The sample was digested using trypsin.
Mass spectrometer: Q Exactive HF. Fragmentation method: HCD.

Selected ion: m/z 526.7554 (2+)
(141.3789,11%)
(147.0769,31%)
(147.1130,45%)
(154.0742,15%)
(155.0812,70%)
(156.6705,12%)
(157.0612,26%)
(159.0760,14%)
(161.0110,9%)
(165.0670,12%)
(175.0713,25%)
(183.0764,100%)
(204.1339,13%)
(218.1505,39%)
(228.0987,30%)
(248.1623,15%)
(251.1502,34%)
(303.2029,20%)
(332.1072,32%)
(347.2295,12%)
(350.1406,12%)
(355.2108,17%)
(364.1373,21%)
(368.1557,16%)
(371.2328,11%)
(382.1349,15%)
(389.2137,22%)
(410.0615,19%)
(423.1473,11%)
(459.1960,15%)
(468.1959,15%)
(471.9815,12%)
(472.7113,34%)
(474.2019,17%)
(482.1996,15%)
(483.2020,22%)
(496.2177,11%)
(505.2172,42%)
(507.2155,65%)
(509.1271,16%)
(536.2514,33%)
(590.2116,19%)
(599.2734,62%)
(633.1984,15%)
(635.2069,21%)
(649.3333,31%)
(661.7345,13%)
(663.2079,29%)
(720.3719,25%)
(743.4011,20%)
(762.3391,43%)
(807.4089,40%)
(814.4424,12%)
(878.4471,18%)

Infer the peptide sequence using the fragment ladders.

The precursor appears at m/z 526.7554 with charge 2+; its neutral mass is 1051.496 Da.

y ions, from the C-terminus, starting at water plus a proton (19.018):
y1 147.1130: +128.0952 = K
y2 218.1505: +71.0375 = A
y4 389.2137: +171.0632 = a gap that could be G + N
y5 536.2514: +147.0377 = M(+15.99)
y6 649.3333: +113.0819 = L/I
y7 720.3719: +71.0386 = A
y8 807.4089: +87.0370 = S
y9 878.4471: +71.0382 = A
Interval from the last y ion to the full peptide (MH+): 174.06 = perhaps S + S

Together the steps give <174.06>ASALM(ox)<171.0632>AK, with each open stretch written as its mass. Each L may be isoleucine.

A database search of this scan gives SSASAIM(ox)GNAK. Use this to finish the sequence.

Gap 174.06 -> SS (174.064)
Gap 171.0632 -> GN (171.064)
Its calculated mass is 1051.497 Da, and the precursor gives 1051.496.

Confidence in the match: confident
Fragment assignments: a2 at 147.0769 | y1 at 147.1130 | b2-H2O at 157.0612 | b2 at 175.0713 | y2 at 218.1505 | b3-H2O at 228.0987 | y4 at 389.2137 | y5 at 536.2514 | y6 at 649.3333 | y7 at 720.3719 | y8-CH4SO at 743.4011 | y8 at 807.4089 | y9-CH4SO at 814.4424 | y9 at 878.4471